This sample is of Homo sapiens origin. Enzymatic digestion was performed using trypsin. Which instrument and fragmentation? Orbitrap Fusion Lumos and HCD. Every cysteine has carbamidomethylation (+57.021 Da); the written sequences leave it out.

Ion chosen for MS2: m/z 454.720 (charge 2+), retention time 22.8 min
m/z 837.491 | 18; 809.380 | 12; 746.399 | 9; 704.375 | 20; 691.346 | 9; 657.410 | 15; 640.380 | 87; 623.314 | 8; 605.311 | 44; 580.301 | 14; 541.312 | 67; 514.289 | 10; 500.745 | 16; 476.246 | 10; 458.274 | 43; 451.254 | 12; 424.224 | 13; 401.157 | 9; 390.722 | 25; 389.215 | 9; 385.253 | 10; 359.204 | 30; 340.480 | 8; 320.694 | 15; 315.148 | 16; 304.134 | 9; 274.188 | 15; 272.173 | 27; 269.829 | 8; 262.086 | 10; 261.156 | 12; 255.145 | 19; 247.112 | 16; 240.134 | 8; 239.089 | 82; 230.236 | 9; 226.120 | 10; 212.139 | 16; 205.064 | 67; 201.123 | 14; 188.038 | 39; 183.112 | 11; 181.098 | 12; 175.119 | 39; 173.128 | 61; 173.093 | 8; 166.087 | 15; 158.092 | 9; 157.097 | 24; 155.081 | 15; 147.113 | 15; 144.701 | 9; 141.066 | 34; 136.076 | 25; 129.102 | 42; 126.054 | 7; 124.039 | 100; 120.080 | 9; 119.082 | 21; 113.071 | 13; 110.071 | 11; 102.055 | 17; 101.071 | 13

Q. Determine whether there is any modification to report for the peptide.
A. Yep: oxidation on M2 and oxidation on M4.

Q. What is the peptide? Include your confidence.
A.
1. GM(+15.99)VM(+15.99)VSPR 99%

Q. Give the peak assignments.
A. 141.066 (b2-CH4SO), 158.092 (y1-NH3), 175.119 (y1), 205.064 (b2), 240.134 (b3-CH4SO), 255.145 (y2-NH3), 272.173 (y2), 304.134 (b3), 359.204 (y3), 458.274 (y4), 541.312 (y5-CH4SO), 605.311 (y5), 640.380 (y6-CH4SO), 704.375 (y6)

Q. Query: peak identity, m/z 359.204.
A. Assignment for m/z 359.204: y3, i.e. the last 3 residues (SPR), charge 1+.

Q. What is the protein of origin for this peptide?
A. GTP-binding protein 1 (GTPBP1, O00178), residues 476 to 483.

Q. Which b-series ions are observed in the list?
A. b2 and b3.

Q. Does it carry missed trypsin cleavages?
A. The peptide contains none.